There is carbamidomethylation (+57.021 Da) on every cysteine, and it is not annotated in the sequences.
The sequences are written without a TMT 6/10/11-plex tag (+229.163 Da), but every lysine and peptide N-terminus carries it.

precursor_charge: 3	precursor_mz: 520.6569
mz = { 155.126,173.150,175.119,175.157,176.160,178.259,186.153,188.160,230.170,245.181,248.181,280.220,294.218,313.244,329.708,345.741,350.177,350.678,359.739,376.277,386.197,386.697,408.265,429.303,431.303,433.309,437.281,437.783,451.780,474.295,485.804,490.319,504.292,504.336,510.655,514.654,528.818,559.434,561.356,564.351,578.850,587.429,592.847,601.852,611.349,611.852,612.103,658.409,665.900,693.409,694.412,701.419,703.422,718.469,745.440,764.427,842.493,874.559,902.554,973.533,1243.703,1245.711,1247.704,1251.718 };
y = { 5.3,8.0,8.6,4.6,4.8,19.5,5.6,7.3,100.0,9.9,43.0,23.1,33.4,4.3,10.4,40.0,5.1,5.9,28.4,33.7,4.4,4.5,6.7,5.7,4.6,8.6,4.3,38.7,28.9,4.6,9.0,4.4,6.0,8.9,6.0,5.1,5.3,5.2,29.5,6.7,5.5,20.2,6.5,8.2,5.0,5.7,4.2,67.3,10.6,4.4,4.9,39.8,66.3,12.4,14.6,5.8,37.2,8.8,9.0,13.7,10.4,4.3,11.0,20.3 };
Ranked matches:
1. KMPSPGQK (0.99)
Chemical formula: C61[13C]12H125N14[15N]3O17S
Calculated mass: 1558.9474 Da
Cleavages seen: 7 of 7
Peak labels: 376.277: y1 | 504.336: y2 | 561.356: y3 | 658.409: y4 | 329.708: y4^2+ | 745.440: y5 | 842.493: y6 | 973.533: y7 | 587.429: b1 | 294.218: b1^2+ | 718.469: b2 | 359.739: b2^2+ | 408.265: b3^2+ | 902.554: b4 | 451.780: b4^2+ | 528.818: b6^2+ | 592.847: b7^2+ | 559.434: a1 | 874.559: a4 | 514.654: p-H2O^3+ | 230.170: cleaved tag

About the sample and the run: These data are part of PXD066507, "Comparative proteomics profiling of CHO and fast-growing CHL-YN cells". Origin (species): Cricetulus griseus. The sample: tmt channels: CHO-K1-IgG cells, CHL-YN-IgG cells, lung tissue (triplicates); fraction: 24. Cleavage enzyme: trypsin. Instrument = Orbitrap Fusion Lumos; fragmentation = HCD.